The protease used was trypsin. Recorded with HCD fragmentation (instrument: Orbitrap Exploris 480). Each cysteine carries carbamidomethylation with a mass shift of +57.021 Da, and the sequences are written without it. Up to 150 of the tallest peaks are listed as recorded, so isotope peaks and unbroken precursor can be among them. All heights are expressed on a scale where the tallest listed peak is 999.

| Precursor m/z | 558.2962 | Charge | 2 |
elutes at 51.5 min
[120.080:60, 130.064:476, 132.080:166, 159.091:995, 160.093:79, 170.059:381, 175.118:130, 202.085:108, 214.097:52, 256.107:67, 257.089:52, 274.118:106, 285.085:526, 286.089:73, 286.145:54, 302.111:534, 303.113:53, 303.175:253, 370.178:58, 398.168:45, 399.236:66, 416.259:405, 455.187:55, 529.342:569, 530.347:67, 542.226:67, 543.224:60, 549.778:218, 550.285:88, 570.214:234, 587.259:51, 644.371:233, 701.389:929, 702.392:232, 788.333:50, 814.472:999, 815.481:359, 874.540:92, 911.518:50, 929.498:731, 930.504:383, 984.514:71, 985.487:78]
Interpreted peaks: y1 +R (175.118), y3 +GA (303.175), y4 +L (416.259), y5 +I (529.342), y6 +D (644.371), y7 +G (701.389), y8 +L (814.472), y9 +D (929.498), b2 +WD (302.111), y4-NH3 (399.236), a2 (274.118), p-NH3++ (549.778), W immonium (159.091), W immonium iso1 (160.093), b2 iso1 (303.113), y5 iso1 (530.347), p-NH3++ iso1 (550.285), y7 iso1 (702.392), y8 iso1 (815.481), y9 iso1 (930.504)
Ranking:
#1 WDLGDILGAR: 99%
Calculated mass: 1114.5771 Da; Mass error: +0.7 ppm; Matched intensity: 72%; Backbone bonds with an ion: 8 of 9; Measured neutral mass: 1114.578 Da